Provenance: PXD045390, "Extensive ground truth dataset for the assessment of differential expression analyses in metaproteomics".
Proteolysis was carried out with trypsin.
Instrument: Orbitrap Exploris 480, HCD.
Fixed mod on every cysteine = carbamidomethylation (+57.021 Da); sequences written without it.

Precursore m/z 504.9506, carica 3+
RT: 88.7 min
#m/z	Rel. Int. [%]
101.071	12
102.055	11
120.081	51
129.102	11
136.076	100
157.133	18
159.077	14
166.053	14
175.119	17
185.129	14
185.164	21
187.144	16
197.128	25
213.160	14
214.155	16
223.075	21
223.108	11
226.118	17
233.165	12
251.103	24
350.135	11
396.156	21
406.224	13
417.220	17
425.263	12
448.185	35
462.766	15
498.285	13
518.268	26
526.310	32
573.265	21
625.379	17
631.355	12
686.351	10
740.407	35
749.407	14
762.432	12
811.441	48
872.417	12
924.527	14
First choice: VILLADEQLTGNAR
Probability correct: 0.90
Monoisotopic mass: 1511.8308 Da | Mass error: -0.5 ppm | Intensity explained: 16% | Cleavages seen: 5 of 13 | Neutral mass: 1511.830 Da | Order not shown by the fragments: V1-I2, L3-Q8, G11-A13
Annotation: 518.27 -> y5, 185.16 -> a2, 175.12 -> y1, 417.22 -> y4, 213.16 -> b2, 101.07 -> immonium Q, 631.36 -> y6, 102.06 -> immonium E
Probable co-eluting peptide: QLDYALADVTHLR, charge 3, m/z 505.60; its peaks: 425.26 -> y3, 526.31 -> y4, 625.38 -> y5, 740.41 -> y6, 811.44 -> y7, 924.53 -> y8